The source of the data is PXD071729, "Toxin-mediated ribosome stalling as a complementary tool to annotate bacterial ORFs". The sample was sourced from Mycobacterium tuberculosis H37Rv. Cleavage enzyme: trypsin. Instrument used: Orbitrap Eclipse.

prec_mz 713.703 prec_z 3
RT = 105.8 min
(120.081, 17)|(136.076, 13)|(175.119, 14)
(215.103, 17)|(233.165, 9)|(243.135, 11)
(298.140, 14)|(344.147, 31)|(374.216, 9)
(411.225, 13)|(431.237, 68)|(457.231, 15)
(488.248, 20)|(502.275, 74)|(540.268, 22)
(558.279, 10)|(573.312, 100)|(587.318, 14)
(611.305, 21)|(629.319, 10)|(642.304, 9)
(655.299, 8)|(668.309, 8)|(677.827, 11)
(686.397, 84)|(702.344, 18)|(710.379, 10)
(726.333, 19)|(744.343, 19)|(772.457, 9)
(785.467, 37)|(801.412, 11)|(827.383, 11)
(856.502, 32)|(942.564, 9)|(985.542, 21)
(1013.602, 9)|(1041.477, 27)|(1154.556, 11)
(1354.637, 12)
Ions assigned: 175.119 y_1; 215.103 b_2; 243.135 internal EL; 298.140 internal PAE; 344.147 b_3; 374.216 y_3; 411.225 internal PAEL; 431.237 y_4; 457.231 b_4; 502.275 y_5; 540.268 b_5-H2O; 558.279 b_5; 573.312 y_6; 611.305 b_6-H2O; 629.319 b_6; 686.397 y_7; 726.333 b_7-H2O; 744.343 b_7; 785.467 y_8; 856.502 y_9; 985.542 y_10; 1041.477 b_10; 1154.556 b_11; 1354.637 b_13
Leading candidate: VDELTADPAELEAVLAAGAQR, very high, 99%
Elemental formula: C91H151N25O34 | Intensity explained: 79% | Backbone bonds with an ion: 16 of 20 | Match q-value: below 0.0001 | Protein: Tryptophan--tRNA ligase (trpS, P9WFT3) | Species: Mycobacterium tuberculosis | Precursor neutral mass: 2138.087 Da